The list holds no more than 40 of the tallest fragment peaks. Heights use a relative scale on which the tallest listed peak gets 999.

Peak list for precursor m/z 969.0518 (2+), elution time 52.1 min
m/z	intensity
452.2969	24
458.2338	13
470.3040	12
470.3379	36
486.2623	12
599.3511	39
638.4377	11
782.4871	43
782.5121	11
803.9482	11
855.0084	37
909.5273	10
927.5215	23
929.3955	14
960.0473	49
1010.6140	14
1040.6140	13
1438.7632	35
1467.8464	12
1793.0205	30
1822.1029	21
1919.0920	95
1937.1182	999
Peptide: DLKLENTLLDGSPAPLLK
Confidence: high
Next best: none
PTMs: none
Elemental formula: C87H149N21O28
Calculated mass: 1936.0881 Da
Matched intensity: 86%
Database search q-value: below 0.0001
Measured neutral mass: 1936.089 Da
Stretches of unproven order: K3-L4, N6-L8, G11-S12, P13-A14, P15-K18
Peak labels:
470.34 y4
638.44 y6
782.49 y8
1010.61 y10
1467.85 y14
855.01 y16++
1822.10 y17
470.30 b4
599.35 b5
927.52 b8
1040.61 b9
452.30 b4-H2O
909.53 b8-H2O
960.05 precursor-H2O++
1937.12 precursor

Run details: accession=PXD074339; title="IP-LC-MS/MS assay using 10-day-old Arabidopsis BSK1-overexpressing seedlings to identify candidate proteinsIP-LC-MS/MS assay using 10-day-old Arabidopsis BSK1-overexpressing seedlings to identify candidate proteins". The sample was obtained from Arabidopsis thaliana. Sample details: material: seedlings; time: 10 days; extract: anti-GFP immunoprecipitation. Enzyme: trypsin. The instrument was timsTOF Pro, and the fragmentation method was CID.